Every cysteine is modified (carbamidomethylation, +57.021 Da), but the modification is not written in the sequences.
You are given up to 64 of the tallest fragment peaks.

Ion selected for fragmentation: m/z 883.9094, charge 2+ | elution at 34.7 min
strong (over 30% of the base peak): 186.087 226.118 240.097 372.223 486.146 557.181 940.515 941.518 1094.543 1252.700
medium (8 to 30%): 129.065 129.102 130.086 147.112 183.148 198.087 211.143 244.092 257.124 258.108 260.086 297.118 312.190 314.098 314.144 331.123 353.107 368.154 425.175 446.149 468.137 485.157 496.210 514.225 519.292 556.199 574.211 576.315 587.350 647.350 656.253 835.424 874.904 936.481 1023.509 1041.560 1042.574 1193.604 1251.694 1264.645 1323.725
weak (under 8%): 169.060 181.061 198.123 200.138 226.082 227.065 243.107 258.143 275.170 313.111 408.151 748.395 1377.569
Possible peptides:
  QDSGDAVASTSTAGFPQK [near certain]
Elemental formula: C73H115N21O30
Precursor error: -4.3 ppm
Matched intensity: 54%
From protein: Melanoma-associated antigen B4 (Mageb4, A2A9R3)
Location: 44-61
Observed mass: 1765.804 Da
Cleavage: one end was not made by the enzyme
Order not fixed by the main ion series: Q1-D2, G4-D5
Fragment matches: 129.07 = int(AG), 129.10 = y1-18, 130.09 = y1-17, 147.11 = y1, 198.12 = int(PQ-28), 226.08 = b2-18, 226.12 = int(PQ), 227.07 = b2-17, 244.09 = b2, 258.14 = y2-17, 260.09 = int(DSG), 275.17 = y2, 313.11 = b3-18, 314.10 = b3-17, 331.12 = b3, 372.22 = y3, 485.16 = b5-18, 486.15 = b5-17, 519.29 = y4, 556.20 = b6-18, 557.18 = b6-17, 574.21 = b6, 576.32 = y5, 647.35 = y6, 656.25 = b7-17, 748.40 = y7, 835.42 = y8, 874.90 = parent-18(2+), 936.48 = y9, 1023.51 = y10, 1094.54 = y11, 1193.60 = y12, 1264.65 = y13, 1377.57 = b15-18

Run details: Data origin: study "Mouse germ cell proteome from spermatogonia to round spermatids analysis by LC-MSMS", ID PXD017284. Sample organism: Mus musculus. Digestion of the proteins employed trypsin. Note that the data were acquired on Q Exactive HF with HCD fragmentation.